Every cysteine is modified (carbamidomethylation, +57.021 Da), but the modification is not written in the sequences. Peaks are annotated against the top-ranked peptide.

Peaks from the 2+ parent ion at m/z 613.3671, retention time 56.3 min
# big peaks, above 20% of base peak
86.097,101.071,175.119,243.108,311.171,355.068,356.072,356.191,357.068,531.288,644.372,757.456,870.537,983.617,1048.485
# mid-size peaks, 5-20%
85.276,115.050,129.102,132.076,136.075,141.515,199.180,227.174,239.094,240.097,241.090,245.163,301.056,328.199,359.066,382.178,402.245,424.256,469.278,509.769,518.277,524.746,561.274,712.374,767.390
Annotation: [(86.097, "imm. L/I"), (101.071, "imm. Q"), (115.050, "b2"), (175.119, "y1"), (199.180, "IL-CO internal"), (227.174, "IL internal"), (243.108, "b3"), (328.199, "a4"), (356.191, "b4"), (402.245, "y3"), (469.278, "b5"), (531.288, "y4"), (644.372, "y5"), (757.456, "y6"), (870.537, "y7"), (983.617, "y8")]
Best hit: GGQILLLENLR
Probability correct: 0.99
Elemental formula: C54H96N16O16 | Calculated mass: 1224.7190 Da | Cleavages seen: 8 of 10 | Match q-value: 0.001 | Protein match: Phosphoglycerate kinase (CAUS1442_LOCUS5237, A0A7R9ZL45) | Position in protein: 152-162 | Species: Craspedostauros australis | Residues the ladder does not order: N9-L10

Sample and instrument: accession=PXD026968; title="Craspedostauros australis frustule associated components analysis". The biological source of the sample is Craspedostauros australis. Proteomic characterization of frustule associated components (FACs) from the fouling diatom Craspedostauros australis, to identify the polypeptide (caFAP1) that forms the cell wall coating. Anion-exchange purified FACs were analysed as gel bands, and the whole urea/DTT cell wall extract was analysed in gel pieces. Digestion protease: trypsin. Data were collected on Q Exactive HF.